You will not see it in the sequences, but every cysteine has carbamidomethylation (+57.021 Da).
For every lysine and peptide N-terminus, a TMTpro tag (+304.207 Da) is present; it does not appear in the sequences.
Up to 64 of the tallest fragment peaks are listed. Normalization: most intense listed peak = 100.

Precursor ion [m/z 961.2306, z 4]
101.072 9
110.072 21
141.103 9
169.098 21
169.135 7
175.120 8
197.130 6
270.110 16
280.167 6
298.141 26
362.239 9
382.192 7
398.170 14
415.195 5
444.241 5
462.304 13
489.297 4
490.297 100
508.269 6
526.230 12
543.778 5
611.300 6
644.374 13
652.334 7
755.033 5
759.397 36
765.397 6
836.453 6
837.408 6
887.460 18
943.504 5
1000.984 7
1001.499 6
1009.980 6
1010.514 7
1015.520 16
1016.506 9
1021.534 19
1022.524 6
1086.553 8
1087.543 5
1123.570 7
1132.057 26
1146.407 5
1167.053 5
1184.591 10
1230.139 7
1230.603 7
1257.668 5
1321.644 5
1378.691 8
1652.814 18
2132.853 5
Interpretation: GQPGDQQAPAEPVPFHTQPFSHYGQALCVAFR
Confidence: 0.99
Modifications: only the fixed ones; Calculated monoisotopic mass: 3840.8756 Da; Intensity explained: 84%; Bonds covered: 18 of 31; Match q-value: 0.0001; Neutral mass: 3840.893 Da
Ion assignments: imm. Q at 101.072, imm. H at 110.072, AP-28 internal at 141.103, AP internal at 169.098, PV-28 internal at 169.135, y1 at 175.120, PV internal at 197.130, PGD internal at 270.110, PAE internal at 298.141, b1 at 362.239, PFH internal at 382.192, QPGD internal at 398.170, a2 at 462.304, b2 at 490.297, PGDQQ internal at 526.230, PFHTQ internal at 611.300, b4 at 644.374, y5 at 652.334, y19^3+ at 755.033, b5 at 759.397, y6 at 765.397, y7 at 836.453, b6 at 887.460, y17-18^2+ at 1000.984, y17-17^2+ at 1001.499, y17^2+ at 1009.980, b7 at 1015.520, y9 at 1021.534, b17-18^2+ at 1022.524, b8 at 1086.553, y19^2+ at 1132.057, y10 at 1184.591, y21^2+ at 1230.139, y11 at 1321.644, y24^2+ at 1378.691, y14 at 1652.814

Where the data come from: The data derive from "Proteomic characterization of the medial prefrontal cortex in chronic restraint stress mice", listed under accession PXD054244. organism=Mus musculus. Sample details: material: medial prefrontal cortex. Proteins were proteolysed with trypsin. The spectra were recorded on Orbitrap Fusion Lumos.